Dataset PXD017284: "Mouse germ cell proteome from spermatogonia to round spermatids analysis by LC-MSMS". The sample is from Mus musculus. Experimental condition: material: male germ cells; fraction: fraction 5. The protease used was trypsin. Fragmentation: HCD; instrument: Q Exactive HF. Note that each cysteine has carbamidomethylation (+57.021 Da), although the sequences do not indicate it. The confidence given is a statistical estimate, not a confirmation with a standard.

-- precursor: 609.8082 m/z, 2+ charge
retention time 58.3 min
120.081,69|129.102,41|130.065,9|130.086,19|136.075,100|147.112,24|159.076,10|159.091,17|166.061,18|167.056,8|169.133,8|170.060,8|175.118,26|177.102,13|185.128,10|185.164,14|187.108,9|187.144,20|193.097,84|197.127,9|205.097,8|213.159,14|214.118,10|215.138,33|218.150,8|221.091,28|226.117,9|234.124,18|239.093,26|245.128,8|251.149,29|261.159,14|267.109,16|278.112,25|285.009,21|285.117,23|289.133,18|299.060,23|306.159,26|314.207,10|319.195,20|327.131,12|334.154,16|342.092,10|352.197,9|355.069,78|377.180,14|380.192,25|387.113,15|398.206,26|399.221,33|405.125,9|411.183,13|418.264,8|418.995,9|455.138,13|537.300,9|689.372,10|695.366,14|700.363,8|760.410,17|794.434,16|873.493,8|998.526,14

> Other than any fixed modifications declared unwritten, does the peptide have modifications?
None.

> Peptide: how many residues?
11 residues in total.

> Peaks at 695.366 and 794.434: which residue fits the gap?
The step is 99.068; valine (V) has residue mass 99.068 and matches it.

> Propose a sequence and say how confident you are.
GYGFVNYVTAK (99%)

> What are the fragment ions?
F immonium (120.08), y1-H2O (129.10), y1-NH3 (130.09), Y immonium (136.08), y1 (147.11), a2 (193.10), y2 (218.15), b2 (221.09), b3 (278.11), y3 (319.20), int VNY (377.18), y4 (418.26), y6 (695.37), y7 (794.43), y9 (998.53)